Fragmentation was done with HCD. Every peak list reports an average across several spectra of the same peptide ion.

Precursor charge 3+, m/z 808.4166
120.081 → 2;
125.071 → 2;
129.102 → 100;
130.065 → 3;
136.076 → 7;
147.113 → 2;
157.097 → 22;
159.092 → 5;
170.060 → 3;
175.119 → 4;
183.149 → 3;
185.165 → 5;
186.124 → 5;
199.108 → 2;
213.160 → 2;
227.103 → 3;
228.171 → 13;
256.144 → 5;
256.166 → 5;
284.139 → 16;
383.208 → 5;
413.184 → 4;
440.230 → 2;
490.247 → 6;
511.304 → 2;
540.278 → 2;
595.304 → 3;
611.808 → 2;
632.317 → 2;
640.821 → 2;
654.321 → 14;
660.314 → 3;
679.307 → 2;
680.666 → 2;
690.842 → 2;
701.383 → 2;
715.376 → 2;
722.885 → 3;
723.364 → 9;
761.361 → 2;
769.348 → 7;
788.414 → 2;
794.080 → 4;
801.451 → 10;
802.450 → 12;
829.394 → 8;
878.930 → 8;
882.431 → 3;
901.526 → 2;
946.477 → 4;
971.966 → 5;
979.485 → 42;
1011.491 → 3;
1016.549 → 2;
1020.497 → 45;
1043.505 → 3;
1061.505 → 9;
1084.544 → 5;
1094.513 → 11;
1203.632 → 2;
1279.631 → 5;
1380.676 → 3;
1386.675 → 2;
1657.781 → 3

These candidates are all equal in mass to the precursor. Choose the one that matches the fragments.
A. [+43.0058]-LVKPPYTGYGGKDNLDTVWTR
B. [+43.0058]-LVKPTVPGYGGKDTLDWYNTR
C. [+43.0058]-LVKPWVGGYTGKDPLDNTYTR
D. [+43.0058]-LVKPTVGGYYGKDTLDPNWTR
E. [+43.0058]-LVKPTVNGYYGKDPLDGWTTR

C
How many b and y ions match? 6 for A, 6 for B, 21 for C, 6 for D and 7 for E.

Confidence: 0.99
What each peak is:
129.102,a1+
136.076,imm Y
157.097,b1+
159.092,imm W
175.119,y1+
186.124,int GK
228.171,a2+
256.144,int PW-CO
256.166,b2+
284.139,int PW
383.208,int PWV
440.230,int PWVG
490.247,y8++
511.304,int VKPW
540.278,y4+
611.808,y10++
654.321,y5+
660.314,int PWVGGY
680.666,y18+++
690.842,y12++
722.885,b13++
723.364,y19+++
769.348,y6+
829.394,y15++
878.930,y16++
882.431,y7+
971.966,y17++
979.485,y8+
1011.491,y18-H2O++
1020.497,y18++
1084.544,y19++
1094.513,y9+
1279.631,y11+
1380.676,y12+
1657.781,y15+